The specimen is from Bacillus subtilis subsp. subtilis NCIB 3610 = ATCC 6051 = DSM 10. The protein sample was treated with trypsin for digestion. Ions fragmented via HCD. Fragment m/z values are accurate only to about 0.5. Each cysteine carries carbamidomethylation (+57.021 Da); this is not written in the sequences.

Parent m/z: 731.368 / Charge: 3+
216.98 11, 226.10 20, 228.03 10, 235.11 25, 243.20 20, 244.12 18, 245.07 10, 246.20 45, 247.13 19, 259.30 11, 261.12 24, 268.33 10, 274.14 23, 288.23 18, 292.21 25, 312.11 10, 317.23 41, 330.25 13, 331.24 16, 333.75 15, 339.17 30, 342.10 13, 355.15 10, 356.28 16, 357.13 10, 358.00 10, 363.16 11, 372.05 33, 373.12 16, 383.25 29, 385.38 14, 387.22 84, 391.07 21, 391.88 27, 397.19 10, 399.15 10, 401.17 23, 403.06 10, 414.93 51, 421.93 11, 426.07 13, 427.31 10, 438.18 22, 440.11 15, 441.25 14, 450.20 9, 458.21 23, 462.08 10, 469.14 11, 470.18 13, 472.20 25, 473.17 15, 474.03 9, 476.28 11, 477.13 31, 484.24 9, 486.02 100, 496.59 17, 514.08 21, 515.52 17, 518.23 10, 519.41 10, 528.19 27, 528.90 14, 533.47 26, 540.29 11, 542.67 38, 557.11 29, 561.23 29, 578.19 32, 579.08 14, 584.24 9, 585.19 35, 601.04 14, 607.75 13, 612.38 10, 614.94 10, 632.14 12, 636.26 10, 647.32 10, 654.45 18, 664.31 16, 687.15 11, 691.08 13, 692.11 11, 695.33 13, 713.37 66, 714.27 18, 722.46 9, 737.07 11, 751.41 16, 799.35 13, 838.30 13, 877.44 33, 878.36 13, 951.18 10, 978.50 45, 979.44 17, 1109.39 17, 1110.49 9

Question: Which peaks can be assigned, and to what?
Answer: 261.12 [y2 +NK], 477.13 [y4 +SE], 578.19 [y5 +T], 877.44 [y8 +GEI], 978.50 [y9 +T], 838.30 [y15²⁺], 951.18 [y17²⁺ +KP], 292.21 [b2 +KY], 259.30 [b4²⁺ +KP], 654.45 [b5 +H], 486.02 [b8²⁺ +GVC], 542.67 [b9²⁺ +L], 751.41 [b13²⁺], 561.23 [y5-NH3], 274.14 [b2-H2O], 579.08 [y5 M+1], 878.36 [y8 M+1], 979.44 [y9 M+1]

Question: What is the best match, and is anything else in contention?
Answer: KYKPHGVCLMTGEITSENK [99%]

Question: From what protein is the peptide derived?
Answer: Putative transition state regulator Abh (abh, P39758), residues 47 to 65.

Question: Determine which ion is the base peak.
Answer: The peak at m/z 486.02 comes from b8²⁺, that is, the first 8 residues (KYKPHGVC), charge 2+.

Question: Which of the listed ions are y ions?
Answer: y2, y4, y5, y8, y9, y15 and y17.

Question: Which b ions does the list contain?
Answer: b2, b4, b5, b8, b9 and b13.